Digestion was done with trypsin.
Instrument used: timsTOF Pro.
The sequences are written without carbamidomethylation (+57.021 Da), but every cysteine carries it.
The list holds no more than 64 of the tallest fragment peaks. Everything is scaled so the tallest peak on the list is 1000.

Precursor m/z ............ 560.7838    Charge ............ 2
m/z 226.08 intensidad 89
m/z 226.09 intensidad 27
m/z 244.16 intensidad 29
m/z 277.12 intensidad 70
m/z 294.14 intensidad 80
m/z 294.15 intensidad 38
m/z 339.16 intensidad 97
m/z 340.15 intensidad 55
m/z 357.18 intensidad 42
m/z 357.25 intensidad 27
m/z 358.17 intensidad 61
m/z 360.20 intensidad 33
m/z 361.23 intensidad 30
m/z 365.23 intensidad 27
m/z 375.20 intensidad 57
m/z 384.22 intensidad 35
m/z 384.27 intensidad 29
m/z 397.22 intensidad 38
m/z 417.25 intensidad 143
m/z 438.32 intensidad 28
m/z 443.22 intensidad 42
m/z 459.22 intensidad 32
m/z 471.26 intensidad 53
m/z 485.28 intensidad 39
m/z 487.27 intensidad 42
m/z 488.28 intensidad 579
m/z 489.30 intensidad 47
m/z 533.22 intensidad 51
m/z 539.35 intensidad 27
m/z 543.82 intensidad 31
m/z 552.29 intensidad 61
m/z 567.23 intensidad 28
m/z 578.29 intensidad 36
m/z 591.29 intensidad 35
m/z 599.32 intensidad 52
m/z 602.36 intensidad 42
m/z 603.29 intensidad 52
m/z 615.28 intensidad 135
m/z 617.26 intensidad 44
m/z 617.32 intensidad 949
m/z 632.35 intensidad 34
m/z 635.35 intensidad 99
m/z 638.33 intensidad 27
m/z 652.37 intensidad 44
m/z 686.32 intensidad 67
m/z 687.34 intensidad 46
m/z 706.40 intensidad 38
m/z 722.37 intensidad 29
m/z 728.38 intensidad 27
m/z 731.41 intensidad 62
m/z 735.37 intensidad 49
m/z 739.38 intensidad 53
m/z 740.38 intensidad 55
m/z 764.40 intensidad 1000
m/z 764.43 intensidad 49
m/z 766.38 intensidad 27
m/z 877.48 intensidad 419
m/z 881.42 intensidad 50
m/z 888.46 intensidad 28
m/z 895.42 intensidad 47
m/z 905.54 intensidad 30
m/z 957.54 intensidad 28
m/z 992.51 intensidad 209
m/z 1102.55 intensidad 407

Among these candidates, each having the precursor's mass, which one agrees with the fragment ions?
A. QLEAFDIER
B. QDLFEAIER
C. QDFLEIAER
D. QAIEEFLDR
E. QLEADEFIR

It is B, QDLFEAIER.

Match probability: 99%
Annotated peaks: {"277.12": "internal FE", "339.16": "b3-H2O", "340.15": "b3-NH3", "357.18": "b3", "417.25": "y3", "471.26": "y4-NH3", "488.28": "y4", "599.32": "y5-H2O", "615.28": "b5-H2O", "617.32": "y5", "686.32": "b6-H2O", "764.40": "y6", "877.48": "y7", "992.51": "y8"}